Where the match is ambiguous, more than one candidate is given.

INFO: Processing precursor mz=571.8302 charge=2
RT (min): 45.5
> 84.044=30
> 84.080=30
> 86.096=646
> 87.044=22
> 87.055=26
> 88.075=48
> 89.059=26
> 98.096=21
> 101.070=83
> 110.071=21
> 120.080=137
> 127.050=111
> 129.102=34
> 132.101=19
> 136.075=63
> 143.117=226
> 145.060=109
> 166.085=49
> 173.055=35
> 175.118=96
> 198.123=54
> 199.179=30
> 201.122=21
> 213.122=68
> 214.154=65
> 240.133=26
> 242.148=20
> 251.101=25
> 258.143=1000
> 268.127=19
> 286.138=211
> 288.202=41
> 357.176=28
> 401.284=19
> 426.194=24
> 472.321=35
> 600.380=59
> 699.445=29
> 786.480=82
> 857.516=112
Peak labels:
175.118 → y1 +R
288.202 → y2 +L
401.284 → y3 +L
472.321 → y4 +A
600.380 → y5 +Q
699.445 → y6 +V
786.480 → y7 +S
857.516 → y8 +A
173.055 → b1 +(cam)-D
286.138 → b2 +L
357.176 → b3 +A
268.127 → b2-H2O
426.194 → b4-H2O
145.060 → a1
258.143 → a2
84.044 → immonium Q-NH3
86.096 → immonium L/I
101.070 → immonium Q
Best match: (cam)-DLASVQALLR (confidence 0.85)
Formula: C49H87N15O16
Matched intensity: 70%
Bonds covered: 9 of 9
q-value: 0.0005
Precursor neutral mass: 1141.646 Da
Order not shown by the fragments: none

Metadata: Peptides were produced with trypsin as the protease. Peptide fragmentation: HCD.